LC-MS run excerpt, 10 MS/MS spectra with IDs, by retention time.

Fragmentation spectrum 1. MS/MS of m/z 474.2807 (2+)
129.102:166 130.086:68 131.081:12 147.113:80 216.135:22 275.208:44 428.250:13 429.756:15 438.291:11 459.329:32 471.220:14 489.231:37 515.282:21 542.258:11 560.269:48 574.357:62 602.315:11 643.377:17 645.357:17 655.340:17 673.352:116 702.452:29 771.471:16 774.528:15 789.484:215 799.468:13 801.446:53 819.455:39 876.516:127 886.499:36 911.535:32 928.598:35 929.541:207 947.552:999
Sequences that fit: {"ASSKDAIKK": "confident, 99%"}
PTMs: none | Formula: C40H74N12O14 | Calculated monoisotopic mass: 946.5447 Da | Mass error: +2.2 ppm | Cleavages seen: 8 of 8
Assignments:
ion	m/z
y1	147.11
y2	275.21
y4	459.33
y5	574.36
y6	702.45
y7	789.48
y8	876.52
b5	489.23
b6	560.27
b7	673.35
b8	801.45
y1-H2O	129.10
y1-NH3	130.09
y7-H2O	771.47
y8-H2O++	429.76
b5-H2O	471.22
b6-H2O	542.26
b7-H2O	655.34
a2	131.08
a7	645.36
parent	947.55
internal-KDAI	428.25

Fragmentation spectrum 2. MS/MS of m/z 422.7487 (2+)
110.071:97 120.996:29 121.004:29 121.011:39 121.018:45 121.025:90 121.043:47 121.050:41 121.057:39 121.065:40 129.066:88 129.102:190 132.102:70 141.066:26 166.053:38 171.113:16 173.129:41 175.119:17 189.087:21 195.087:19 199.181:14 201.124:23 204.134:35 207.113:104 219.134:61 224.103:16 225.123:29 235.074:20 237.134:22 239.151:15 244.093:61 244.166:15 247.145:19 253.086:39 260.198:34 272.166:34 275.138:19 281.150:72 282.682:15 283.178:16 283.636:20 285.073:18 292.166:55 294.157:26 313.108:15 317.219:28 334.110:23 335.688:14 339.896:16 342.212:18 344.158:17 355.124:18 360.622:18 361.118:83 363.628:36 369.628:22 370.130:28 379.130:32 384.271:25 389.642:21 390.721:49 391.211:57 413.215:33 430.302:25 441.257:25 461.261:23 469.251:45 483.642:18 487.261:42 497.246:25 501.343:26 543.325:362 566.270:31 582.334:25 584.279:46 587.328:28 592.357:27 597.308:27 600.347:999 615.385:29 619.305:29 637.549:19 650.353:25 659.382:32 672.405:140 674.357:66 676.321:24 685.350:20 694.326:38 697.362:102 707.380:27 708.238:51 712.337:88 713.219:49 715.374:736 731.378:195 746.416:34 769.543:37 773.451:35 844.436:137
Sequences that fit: {"ATGNAILGK": "probable, 90%"}
PTMs: none | Formula: C36H65N11O12 | Calculated monoisotopic mass: 843.4814 Da | Mass error: +1.7 ppm | Cleavages seen: 7 of 8
Assignments:
ion	m/z
y2	204.13
y3	317.22
y4	430.30
y5	501.34
y6	615.39
y7	672.41
y8	773.45
b4	344.16
y1-H2O	129.10
Probable second peptide in the scan: GADGPRASL [z=2] - b2 129.07, y1 132.10, y2 219.13, b3 244.09, y5 543.33, y6 600.35, b8 712.34, y7 715.37

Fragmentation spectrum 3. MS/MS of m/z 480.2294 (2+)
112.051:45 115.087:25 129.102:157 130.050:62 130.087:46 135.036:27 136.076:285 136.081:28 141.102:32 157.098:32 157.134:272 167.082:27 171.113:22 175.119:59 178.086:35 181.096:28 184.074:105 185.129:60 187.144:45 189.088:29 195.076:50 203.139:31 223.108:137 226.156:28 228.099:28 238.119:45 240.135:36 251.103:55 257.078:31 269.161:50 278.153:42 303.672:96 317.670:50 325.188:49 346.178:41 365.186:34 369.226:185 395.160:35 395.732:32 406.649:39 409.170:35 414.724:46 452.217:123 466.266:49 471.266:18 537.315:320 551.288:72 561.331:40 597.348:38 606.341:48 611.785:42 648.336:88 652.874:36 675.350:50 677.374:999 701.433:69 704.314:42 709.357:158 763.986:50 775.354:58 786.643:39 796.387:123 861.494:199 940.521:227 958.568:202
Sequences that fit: {"YSSAVSSKM": "confident, 99%"}
PTMs: none | Formula: C40H66N10O15S | Calculated monoisotopic mass: 958.4430 Da | Mass error: +1.3 ppm | Cleavages seen: 6 of 8
Assignments:
ion	m/z
y2	278.15
y3	365.19
y4	452.22
y5	551.29
y7	709.36
y8	796.39
b2	251.10
b4	409.17
y7-H2O++	346.18
a2	223.11
immonium Y	136.08

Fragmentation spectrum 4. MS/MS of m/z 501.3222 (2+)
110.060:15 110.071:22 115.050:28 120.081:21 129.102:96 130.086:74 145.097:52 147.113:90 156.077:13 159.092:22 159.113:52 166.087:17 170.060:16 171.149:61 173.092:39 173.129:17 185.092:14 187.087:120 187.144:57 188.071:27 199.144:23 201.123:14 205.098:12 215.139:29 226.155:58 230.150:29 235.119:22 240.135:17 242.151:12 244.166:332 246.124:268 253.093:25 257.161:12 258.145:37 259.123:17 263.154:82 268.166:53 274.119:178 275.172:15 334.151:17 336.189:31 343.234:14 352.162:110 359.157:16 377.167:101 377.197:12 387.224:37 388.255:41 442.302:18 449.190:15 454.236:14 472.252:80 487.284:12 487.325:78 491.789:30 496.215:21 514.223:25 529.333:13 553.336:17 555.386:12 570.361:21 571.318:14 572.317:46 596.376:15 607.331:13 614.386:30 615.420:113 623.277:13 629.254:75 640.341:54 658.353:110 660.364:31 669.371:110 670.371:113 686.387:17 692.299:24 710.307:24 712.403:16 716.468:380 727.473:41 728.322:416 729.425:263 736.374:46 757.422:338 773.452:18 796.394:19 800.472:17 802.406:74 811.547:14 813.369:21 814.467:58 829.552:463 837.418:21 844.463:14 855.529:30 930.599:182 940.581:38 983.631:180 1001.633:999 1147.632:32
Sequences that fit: {"ATITKVLQK": "confident, 99%"}
PTMs: none | Formula: C45H84N12O13 | Calculated monoisotopic mass: 1000.6281 Da | Mass error: +1.8 ppm | Cleavages seen: 8 of 8
Assignments:
ion	m/z
y1	147.11
y2	275.17
y3	388.26
y4	487.33
y4++	244.17
y5	615.42
y6	716.47
y7	829.55
y8	930.60
b2	173.09
b4	387.22
b6	614.39
b7	727.47
b8	855.53
y1-H2O	129.10
y1-NH3	130.09
y2-H2O	257.16
y2-NH3	258.15
y7-H2O	811.55
b3-H2O	268.17
b6-H2O	596.38
a2	145.10
parent	1001.63
internal-ITK	343.23
internal-ITKV	442.30

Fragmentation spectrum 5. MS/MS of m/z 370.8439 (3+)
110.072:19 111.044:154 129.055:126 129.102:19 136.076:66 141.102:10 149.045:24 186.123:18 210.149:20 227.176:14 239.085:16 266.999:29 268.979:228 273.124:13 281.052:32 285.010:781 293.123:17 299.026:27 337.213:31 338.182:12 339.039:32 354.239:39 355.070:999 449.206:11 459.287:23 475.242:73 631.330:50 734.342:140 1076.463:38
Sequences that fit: {"NVYCGVHRY": "probable, 90%"}
PTMs: none | Formula: C49H71N15O13S | Calculated monoisotopic mass: 1109.5076 Da | Mass error: +2.0 ppm | Cleavages seen: 5 of 8
Assignments:
ion	m/z
y2	338.18
y3	475.24
y5	631.33
y6	734.34
y7++	449.21
a2	186.12
immonium H	110.07
immonium Y	136.08

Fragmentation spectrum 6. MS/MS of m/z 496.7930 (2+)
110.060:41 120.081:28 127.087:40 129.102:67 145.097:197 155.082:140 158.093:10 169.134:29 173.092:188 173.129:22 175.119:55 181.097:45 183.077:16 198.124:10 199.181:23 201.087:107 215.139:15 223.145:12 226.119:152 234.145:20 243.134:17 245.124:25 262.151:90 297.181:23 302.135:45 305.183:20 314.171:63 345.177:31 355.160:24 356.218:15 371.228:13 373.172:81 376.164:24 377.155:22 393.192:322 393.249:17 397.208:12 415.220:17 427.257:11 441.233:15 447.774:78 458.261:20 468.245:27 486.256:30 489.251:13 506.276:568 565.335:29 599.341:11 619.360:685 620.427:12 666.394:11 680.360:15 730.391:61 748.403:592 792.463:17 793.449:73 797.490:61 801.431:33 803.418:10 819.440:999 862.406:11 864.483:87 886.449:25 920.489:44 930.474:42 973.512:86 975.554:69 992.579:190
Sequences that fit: {"KALDFIASK": "probable, 90%"}
PTMs: none | Formula: C46H77N11O13 | Calculated monoisotopic mass: 991.5702 Da | Mass error: +1.2 ppm | Cleavages seen: 6 of 8
Assignments:
ion	m/z
y2	234.15
y3	305.18
y5	565.34
y6	680.36
y7	793.45
y8	864.48
y1-H2O	129.10
parent	992.58
immonium F	120.08
Probable second peptide in the scan: ATAELIMSR [z=2] - b2 173.09, y1 175.12, y2 262.15, b4 373.17, y3 393.19, b5 486.26, y4 506.28, b6 599.34, y5 619.36, y6 748.40, y7 819.44, y8 920.49

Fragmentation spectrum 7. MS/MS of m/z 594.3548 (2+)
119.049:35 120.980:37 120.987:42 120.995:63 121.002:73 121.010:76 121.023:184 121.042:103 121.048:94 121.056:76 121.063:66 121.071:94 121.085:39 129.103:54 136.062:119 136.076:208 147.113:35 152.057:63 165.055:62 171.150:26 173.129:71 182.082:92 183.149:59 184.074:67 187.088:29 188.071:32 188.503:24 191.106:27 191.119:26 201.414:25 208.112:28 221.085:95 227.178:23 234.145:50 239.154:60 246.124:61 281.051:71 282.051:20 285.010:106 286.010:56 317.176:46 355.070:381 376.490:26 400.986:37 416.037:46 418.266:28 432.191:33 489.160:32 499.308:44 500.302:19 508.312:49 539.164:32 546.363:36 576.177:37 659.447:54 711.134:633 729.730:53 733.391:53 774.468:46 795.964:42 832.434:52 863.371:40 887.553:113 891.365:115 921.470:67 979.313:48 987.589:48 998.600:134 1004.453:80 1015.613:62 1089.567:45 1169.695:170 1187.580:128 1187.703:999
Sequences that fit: {"ATQDILKALSK": "probable, 90%"}
PTMs: none | Formula: C52H94N14O17 | Calculated monoisotopic mass: 1186.6921 Da | Mass error: +2.4 ppm | Cleavages seen: 7 of 10
Assignments:
ion	m/z
y1	147.11
y2	234.15
y4	418.27
y5	546.36
y6	659.45
y8	887.55
y9	1015.61
y9++	508.31
y1-H2O	129.10
y9-NH3	998.60
y9-H2O++	499.31
parent	1187.70

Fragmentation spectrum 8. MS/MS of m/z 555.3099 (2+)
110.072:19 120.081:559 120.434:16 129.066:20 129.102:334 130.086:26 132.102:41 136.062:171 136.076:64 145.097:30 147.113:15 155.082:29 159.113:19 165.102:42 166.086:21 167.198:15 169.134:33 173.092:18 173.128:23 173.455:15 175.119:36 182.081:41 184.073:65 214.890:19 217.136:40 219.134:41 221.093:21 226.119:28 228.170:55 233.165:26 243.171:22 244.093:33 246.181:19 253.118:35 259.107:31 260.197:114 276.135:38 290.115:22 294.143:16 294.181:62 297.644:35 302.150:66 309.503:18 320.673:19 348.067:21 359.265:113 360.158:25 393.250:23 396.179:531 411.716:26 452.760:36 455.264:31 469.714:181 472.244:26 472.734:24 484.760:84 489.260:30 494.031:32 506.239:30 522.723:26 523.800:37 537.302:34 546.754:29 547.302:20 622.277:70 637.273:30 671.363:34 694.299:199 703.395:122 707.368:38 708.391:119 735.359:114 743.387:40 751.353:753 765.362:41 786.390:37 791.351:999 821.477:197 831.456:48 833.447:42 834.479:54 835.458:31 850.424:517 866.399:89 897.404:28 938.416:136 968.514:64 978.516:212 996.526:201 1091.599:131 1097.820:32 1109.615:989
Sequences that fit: {"FQGRFDVKI": "confident, 99%"}
PTMs: none | Formula: C52H80N14O13 | Calculated monoisotopic mass: 1108.6029 Da | Mass error: +2.1 ppm | Cleavages seen: 5 of 8
Assignments:
ion	m/z
y1	132.10
y2	260.20
y3	359.27
y7	834.48
b2	276.14
b4	489.26
b6	751.35
b7	850.42
b8	978.52
y2-NH3	243.17
b2-NH3	259.11
parent	1109.62
immonium F	120.08
Probable second peptide in the scan: AAM[Oxidation]LDTVVFK [z=2] - y1 147.11, b3 290.12, y2 294.18, y3 393.25, y6 708.39, y7 821.48, y8 968.51

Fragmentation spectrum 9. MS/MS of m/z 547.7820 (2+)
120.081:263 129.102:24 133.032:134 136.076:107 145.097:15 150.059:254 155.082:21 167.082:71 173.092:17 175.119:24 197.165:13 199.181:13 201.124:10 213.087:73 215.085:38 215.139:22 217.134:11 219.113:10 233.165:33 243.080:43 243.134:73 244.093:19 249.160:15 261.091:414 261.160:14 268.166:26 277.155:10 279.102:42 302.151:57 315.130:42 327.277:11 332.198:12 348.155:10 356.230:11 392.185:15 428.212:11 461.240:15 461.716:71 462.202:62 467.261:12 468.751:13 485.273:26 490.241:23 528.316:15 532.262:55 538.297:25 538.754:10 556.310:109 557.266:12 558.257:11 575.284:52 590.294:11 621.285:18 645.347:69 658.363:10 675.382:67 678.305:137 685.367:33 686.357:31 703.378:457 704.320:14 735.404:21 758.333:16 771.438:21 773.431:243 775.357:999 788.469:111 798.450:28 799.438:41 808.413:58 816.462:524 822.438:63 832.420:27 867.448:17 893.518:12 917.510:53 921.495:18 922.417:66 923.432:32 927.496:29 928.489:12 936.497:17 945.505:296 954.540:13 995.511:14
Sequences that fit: {"KINEAFIEM": "confident, 99%"}
PTMs: none | Formula: C49H79N11O15S | Calculated monoisotopic mass: 1093.5478 Da | Mass error: +1.5 ppm | Cleavages seen: 6 of 8
Assignments:
ion	m/z
y1	150.06
y2	279.10
y3	392.19
b3	356.23
b4	485.27
b5	556.31
b6	703.38
b7	816.46
b8	945.51
y2-H2O	261.09
b4-H2O	467.26
b5-H2O	538.30
b6-H2O	685.37
b6-NH3	686.36
b7-H2O	798.45
b7-NH3	799.44
b8-H2O	927.50
a5	528.32
a6	675.38
a7	788.47
a8	917.51
internal-IE-CO	215.14
internal-AF	219.11
internal-FI-CO	233.17
internal-IE	243.13
internal-NE	244.09
internal-FI	261.16
internal-NEA	315.13
internal-AFI	332.20
internal-EAF	348.16
internal-INEA	428.21
internal-EAFI	461.24
internal-NEAF	462.20
immonium F	120.08

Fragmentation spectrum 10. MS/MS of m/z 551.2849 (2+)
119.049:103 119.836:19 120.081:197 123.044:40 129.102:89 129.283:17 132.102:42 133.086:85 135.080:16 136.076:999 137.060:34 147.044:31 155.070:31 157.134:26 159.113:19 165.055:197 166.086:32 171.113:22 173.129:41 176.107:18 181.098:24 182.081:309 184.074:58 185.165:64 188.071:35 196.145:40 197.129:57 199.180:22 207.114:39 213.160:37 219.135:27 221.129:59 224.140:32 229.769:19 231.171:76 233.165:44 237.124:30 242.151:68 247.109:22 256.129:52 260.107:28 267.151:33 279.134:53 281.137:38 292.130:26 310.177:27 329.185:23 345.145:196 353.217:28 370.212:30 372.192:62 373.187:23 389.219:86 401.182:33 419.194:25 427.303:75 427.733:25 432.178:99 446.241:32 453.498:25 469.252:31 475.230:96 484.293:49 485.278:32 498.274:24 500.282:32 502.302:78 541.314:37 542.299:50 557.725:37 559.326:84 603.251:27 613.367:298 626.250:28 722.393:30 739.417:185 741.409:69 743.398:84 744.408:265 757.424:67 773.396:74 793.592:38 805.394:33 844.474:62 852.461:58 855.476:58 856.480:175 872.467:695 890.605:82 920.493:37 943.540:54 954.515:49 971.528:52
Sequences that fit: {"QIFIGPTYY": "confident, 99%"}
PTMs: none | Formula: C55H76N10O14 | Calculated monoisotopic mass: 1100.5542 Da | Mass error: +0.9 ppm | Cleavages seen: 6 of 8
Assignments:
ion	m/z
y1	182.08
y2	345.15
b2	242.15
b3	389.22
b4	502.30
b5	559.33
b7	757.42
b8	920.49
b2-H2O	224.14
b3-NH3	372.19
b4-H2O	484.29
b4-NH3	485.28
b5-H2O	541.31
b5-NH3	542.30
b7-H2O	739.42
internal-GPT	256.13
internal-GPTY	419.19
immonium F	120.08
immonium Y	136.08

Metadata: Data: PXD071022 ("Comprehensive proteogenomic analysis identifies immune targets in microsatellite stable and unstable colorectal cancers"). The sample was sourced from Homo sapiens. Experimental condition: material: primary tumor tissue (colon); clinical group: gastrointestinal stromal tumor; extract: HLA class I peptides (W6/32 immunoprecipitation). Was there a digestion step? No, the peptides were measured without protease treatment. The spectra were recorded on Orbitrap Ascend.